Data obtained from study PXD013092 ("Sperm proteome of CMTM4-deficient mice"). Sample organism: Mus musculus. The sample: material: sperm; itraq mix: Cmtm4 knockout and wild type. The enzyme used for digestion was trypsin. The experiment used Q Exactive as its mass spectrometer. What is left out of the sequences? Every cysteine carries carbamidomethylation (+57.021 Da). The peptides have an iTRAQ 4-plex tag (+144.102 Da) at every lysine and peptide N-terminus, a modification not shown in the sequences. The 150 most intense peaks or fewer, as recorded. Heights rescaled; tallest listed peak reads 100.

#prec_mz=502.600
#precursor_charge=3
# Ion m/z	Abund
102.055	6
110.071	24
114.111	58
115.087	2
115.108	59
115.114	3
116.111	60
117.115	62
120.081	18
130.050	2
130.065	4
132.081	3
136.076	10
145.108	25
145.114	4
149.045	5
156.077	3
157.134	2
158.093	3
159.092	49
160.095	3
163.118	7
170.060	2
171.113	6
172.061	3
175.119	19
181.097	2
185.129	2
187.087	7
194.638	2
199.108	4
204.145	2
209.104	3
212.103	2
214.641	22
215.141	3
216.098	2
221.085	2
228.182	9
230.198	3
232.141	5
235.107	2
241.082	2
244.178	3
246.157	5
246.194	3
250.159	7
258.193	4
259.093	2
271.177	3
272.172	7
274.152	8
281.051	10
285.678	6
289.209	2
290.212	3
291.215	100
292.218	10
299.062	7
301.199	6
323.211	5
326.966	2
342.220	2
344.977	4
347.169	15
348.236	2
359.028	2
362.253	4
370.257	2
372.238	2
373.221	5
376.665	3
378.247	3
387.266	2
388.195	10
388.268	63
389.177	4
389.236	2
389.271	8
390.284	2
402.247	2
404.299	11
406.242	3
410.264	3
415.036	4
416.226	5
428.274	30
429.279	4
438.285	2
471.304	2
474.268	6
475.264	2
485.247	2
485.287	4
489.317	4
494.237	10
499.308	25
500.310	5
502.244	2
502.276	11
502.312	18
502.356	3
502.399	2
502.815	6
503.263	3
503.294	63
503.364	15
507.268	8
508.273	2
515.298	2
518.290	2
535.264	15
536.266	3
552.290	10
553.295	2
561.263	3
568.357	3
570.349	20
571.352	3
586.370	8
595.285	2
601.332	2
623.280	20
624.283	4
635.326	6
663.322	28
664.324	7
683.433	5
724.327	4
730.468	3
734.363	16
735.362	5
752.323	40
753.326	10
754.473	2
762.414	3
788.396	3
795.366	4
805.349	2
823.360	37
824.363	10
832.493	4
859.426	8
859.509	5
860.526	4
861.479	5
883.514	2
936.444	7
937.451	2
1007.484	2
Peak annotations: 291.215 y1 | 388.268 y2 | 194.638 y2^2+ | 489.317 y3 | 586.370 y4 | 274.152 b1 | 388.195 b2 | 535.264 b3 | 663.322 b4 | 734.363 b5 | 370.257 y2-18 | 471.304 y3-18 | 568.357 y4-18 | 246.157 a1 | 507.268 a3 | 635.326 a4 | 347.169 internal FQA | 102.055 imm E | 120.081 imm F | 159.092 imm W | 145.108 whole tag | 114.111 reporter ion | 115.108 reporter ion | 115.114 reporter ion | 116.111 reporter ion | 117.115 reporter ion | 160.095 imm W isotope | 292.218 y1 isotope | 389.271 y2 isotope | 508.273 a3 isotope | 536.266 b3 isotope | 664.324 b4 isotope | 735.362 b5 isotope
Top hit: ENFQAWPTPK
How sure: 0.90
Formula: C65[13C]6H104N16[15N]2O18; Theoretical neutral mass: 1504.7918 Da; Bonds covered: 9 of 9; From protein: Predicted gene 15229 (Gm15229, A0ABJ3HNY8); Taxon: Mus musculus; Observed mass: 1504.778 Da